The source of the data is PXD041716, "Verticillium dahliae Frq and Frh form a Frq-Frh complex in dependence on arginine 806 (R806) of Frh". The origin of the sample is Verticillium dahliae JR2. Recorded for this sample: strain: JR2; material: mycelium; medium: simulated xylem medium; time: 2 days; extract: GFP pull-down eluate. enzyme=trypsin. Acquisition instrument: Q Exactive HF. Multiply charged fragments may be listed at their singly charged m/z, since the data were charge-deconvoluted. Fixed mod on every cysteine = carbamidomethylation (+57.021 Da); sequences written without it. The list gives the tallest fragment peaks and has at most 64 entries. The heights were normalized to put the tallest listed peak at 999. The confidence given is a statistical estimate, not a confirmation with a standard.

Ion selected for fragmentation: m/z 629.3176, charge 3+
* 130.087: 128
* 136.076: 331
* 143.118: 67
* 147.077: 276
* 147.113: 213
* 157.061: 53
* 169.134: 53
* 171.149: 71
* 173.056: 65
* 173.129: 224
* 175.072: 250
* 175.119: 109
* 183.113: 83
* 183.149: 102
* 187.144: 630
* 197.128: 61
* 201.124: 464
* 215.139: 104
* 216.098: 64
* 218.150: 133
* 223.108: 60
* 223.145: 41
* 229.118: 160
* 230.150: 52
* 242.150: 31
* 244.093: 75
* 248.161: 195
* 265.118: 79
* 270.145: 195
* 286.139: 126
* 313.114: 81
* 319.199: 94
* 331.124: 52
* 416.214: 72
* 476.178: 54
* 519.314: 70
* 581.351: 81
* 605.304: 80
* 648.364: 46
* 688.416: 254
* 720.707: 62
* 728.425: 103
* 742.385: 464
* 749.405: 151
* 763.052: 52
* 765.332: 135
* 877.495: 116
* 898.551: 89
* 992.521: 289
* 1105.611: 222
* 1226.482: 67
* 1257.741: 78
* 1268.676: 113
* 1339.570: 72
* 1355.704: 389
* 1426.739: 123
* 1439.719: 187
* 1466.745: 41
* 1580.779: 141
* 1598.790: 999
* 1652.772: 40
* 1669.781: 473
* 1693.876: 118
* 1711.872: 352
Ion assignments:
147.11	y1+ +K
248.16	y2+ +T
319.20	y3+ +A
519.31	y5+ +SL
749.41	y7+ +TE
877.50	y8+ +K
992.52	y9+ +D
1105.61	y10+ +L
1268.68	y11+ +Y
1355.70	y12+ +S
1426.74	y13+ +A
742.39	y14++ +G
1598.79	y15+ +D
1711.87	y16+ +L
175.07	b2+ +SS
130.09	y1-NH3+
230.15	y2-H2O+
1466.75	y14-NH3+
1580.78	y15-H2O+
1693.88	y16-H2O+
157.06	b2-H2O+
270.15	b3-H2O+
147.08	a2+
173.06	internal DG
173.13	internal SL-CO
183.11	internal SL-H2O
201.12	internal SL
216.10	internal GAS
229.12	internal LD
244.09	internal DGA
286.14	internal LDG
331.12	internal DGAS
136.08	imm(Y)
Likeliest peptide: SSLDGASYLDKTESLATK, 0.99
Modified residues: none
Formula: C80H132N20O32
Precursor mass error: -0.4 ppm
Explained intensity: 65%
Backbone bonds with an ion: 14 of 17
Cleavage: one end was not made by the enzyme